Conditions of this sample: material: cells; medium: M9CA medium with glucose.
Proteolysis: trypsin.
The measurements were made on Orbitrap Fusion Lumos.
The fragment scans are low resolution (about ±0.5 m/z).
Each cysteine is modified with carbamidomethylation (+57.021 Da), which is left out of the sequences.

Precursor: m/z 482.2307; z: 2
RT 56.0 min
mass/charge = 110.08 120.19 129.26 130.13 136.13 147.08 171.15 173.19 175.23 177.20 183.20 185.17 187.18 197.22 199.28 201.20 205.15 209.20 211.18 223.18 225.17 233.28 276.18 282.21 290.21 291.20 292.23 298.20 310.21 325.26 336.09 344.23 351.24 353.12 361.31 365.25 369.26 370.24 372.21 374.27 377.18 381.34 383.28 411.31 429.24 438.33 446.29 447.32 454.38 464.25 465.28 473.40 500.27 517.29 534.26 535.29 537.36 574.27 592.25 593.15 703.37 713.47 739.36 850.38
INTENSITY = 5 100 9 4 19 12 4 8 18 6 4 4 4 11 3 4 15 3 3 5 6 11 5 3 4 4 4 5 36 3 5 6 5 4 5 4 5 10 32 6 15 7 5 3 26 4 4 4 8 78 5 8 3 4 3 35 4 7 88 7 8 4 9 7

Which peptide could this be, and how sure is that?
[Gln->pyro-Glu]-QLFGASSDR
Posterior probability: 99%

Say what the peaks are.
y1 at 175.23; y2 at 290.21; y3 at 377.18; y4 at 464.25; y5 at 535.29; y6 at 592.25; y7 at 739.36; y7^2 at 370.24; b2 at 225.17; b3 at 372.21; b4 at 429.24; b5 at 500.27; y4-H2O at 446.29; y5-H2O at 517.29; y6-H2O at 574.27; b4-H2O at 411.31; a2 at 197.22; a3 at 344.23; precursor-H2O^2 at 473.40; imm F at 120.19; y4 isotope at 465.28; y6 isotope at 593.15

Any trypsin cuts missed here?
No missed sites.

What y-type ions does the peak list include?
y1, y2, y3, y4, y5, y6 and y7.